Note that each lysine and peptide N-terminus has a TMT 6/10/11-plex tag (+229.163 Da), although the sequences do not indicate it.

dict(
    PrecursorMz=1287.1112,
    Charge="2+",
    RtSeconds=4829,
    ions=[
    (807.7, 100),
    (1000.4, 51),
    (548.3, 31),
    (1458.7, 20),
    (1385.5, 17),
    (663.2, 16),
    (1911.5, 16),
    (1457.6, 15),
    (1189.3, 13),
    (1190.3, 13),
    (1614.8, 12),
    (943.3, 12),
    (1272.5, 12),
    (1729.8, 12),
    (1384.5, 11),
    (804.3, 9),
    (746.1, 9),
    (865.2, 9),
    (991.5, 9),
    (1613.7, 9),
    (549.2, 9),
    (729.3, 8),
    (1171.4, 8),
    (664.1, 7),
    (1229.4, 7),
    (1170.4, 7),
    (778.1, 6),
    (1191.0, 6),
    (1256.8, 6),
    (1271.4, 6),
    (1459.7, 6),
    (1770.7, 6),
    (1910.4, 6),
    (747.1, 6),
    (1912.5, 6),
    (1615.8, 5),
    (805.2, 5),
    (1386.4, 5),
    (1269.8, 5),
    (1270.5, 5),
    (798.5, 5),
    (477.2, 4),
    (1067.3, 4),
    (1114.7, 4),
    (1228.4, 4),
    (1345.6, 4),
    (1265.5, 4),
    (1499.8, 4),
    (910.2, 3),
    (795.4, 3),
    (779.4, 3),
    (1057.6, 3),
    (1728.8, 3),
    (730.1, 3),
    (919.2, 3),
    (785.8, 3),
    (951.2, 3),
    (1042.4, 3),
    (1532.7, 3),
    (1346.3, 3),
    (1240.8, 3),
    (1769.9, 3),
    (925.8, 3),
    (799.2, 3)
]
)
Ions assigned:
y2+: 477.2
y3+: 548.3
y3+ 13C: 549.2
y4+: 663.2
y4+ 13C: 664.1
y5+: 778.1
b5+: 804.3
b5+ 13C: 805.2
y15++: 943.3
y16++: 991.5
y7+: 1042.4
b9-H2O+: 1171.4
b9+: 1189.3
b10-NH3+: 1229.4
b11+: 1345.6
y10+: 1384.5
y14+: 1769.9
Top candidate: QYAN(-nh3)DNGVDGVWTYDDATK [40%]; else Q(-nh3)YANDNGVDGVWTYDDATK [30%]; else other [30%]
Positional isomers that this scan does not fully resolve.
Observed mass: 2572.208 Da

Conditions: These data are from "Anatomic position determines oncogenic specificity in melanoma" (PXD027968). The biological material was derived from Homo sapiens. Conditions of this sample: strain: WM3918; material: melanoma cells; genotype: CRKL overexpression; extract: anti-V5 immunoprecipitation; multiplexed groups: V5-tagged CRKL bait (6 replicates) and untagged CRKL control (5 replicates). Enzymatic digestion was performed using trypsin. Spectra were acquired by CID fragmentation; the instrument was Orbitrap Fusion Lumos. Fragment masses are of low resolution, good to about 0.5 m/z.